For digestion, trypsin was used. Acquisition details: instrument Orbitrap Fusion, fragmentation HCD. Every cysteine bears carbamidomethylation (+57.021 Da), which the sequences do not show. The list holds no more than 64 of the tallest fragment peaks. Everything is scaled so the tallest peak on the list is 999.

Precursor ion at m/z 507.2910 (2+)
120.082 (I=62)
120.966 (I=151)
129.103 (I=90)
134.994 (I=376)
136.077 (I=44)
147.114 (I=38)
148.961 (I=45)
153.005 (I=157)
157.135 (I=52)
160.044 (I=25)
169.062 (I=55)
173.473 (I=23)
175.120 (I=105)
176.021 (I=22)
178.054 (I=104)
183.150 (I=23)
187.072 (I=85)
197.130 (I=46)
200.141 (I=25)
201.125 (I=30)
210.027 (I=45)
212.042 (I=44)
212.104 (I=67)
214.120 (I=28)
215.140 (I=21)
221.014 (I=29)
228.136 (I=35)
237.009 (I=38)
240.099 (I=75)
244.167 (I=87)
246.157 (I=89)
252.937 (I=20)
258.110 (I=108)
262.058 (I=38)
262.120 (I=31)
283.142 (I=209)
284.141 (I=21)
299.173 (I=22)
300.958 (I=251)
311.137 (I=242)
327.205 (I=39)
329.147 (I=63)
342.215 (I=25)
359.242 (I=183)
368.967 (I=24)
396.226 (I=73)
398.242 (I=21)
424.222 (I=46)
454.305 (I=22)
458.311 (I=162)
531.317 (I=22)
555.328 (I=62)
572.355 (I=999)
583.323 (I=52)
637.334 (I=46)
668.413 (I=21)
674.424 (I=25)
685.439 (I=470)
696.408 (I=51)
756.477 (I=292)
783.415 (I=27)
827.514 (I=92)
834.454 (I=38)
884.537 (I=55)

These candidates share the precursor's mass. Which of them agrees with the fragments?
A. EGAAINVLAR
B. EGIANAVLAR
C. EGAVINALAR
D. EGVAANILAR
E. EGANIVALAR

The answer is A.

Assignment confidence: 99%
Peaks accounted for: b2-H2O 169.062, y1 175.120, b2 187.072, int(IN-CO) 200.141, int(NV) 214.120, int(IN) 228.136, b3-H2O 240.099, y2 246.157, b3 258.110, int(AIN) 299.173, b4-H2O 311.137, int(INV) 327.205, b4 329.147, y3-NH3 342.215, y3 359.242, int(AINV) 398.242, b5-H2O 424.222, y4 458.311, y5-NH3 555.328, y5 572.355, b7-H2O 637.334, y6-NH3 668.413, y6 685.439, y7 756.477, y8 827.514, y9 884.537